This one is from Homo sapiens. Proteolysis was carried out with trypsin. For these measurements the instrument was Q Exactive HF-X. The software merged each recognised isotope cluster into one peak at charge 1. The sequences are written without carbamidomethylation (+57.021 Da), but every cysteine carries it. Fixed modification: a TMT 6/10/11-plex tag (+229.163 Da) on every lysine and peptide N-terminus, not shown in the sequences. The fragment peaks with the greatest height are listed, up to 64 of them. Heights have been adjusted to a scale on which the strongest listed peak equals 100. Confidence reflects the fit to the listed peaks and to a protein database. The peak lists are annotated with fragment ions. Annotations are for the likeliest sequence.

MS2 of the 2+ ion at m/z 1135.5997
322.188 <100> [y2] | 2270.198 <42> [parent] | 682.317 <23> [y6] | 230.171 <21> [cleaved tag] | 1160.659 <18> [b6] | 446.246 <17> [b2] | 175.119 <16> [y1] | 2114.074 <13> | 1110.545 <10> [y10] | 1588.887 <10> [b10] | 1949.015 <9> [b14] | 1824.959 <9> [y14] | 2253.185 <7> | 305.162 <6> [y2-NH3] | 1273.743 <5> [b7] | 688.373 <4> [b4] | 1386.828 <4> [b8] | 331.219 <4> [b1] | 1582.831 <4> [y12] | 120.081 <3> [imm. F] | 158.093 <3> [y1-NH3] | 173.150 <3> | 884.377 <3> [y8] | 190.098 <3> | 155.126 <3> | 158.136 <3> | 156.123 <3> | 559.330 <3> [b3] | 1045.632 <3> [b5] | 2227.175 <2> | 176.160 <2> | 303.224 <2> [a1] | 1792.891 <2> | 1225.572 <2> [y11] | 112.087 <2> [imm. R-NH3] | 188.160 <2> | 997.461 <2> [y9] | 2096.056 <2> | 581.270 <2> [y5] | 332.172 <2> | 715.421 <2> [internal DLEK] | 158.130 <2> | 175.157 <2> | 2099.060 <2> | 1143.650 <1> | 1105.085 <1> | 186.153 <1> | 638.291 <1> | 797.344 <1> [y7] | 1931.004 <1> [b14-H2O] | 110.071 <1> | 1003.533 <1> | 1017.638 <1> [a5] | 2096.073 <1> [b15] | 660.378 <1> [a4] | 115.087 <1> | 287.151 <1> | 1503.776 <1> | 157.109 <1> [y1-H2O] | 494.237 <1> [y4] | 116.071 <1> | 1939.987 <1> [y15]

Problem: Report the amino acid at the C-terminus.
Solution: Residue: arginine (R).

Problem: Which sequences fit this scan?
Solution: TDLEKDIISDTSGDFR
Confidence: almost certain